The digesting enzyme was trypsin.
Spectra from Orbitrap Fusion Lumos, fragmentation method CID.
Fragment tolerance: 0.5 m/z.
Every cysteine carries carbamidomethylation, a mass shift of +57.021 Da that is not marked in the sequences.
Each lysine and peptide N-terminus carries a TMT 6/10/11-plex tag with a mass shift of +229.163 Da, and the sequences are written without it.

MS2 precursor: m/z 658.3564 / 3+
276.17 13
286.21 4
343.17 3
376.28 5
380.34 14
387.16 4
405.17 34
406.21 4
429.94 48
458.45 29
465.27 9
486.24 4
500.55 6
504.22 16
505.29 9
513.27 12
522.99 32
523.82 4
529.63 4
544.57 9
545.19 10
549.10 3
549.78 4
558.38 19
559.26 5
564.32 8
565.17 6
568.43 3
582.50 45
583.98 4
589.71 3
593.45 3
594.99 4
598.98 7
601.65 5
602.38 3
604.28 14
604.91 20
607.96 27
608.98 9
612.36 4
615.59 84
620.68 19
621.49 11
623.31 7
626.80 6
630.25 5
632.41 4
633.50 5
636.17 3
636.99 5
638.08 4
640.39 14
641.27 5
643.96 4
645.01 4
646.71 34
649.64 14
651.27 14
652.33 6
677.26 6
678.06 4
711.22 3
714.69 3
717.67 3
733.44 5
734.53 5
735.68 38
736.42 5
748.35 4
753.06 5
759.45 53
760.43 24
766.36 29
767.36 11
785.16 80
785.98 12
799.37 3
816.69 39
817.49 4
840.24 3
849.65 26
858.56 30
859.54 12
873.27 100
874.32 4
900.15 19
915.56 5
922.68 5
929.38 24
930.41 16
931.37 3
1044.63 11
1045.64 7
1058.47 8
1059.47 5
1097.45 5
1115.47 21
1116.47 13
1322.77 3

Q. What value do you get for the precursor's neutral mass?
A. Neutral mass: 1972.047 Da; formula: (m/z − 1.00728) × 3.

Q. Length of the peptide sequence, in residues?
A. Peptide length = 15 residues.

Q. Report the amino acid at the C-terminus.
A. It is arginine (R).

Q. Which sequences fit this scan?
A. LVAFVVGEYDFVETR
Reliability: firm, 99%

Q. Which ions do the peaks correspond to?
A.
276.17  y2
405.17  y3
504.22  y4
651.27  y5
766.36  y6
929.38  y7
465.27  y7^2
1058.47  y8
1115.47  y9
558.38  y9^2
607.96  y10^2
343.17  b1
513.27  b3
759.45  b5
380.34  b5^2
858.56  b6
429.94  b6^2
915.56  b7
458.45  b7^2
1044.63  b8
522.99  b8^2
604.28  b9^2
1322.77  b10
735.68  b11^2
785.16  b12^2
849.65  b13^2
900.15  b14^2
387.16  y3-H2O
486.24  y4-H2O
748.35  y6-H2O
1097.45  y9-H2O
632.41  a4
406.21  y3 isotope
652.33  y5 isotope
760.43  b5 isotope
767.36  y6 isotope
859.54  b6 isotope
930.41  y7 isotope
1045.64  b8 isotope
1059.47  y8 isotope
1116.47  y9 isotope

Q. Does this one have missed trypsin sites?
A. Zero.

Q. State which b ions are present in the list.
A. b1, b3, b5, b6, b7, b8, b9, b10, b11, b12, b13 and b14.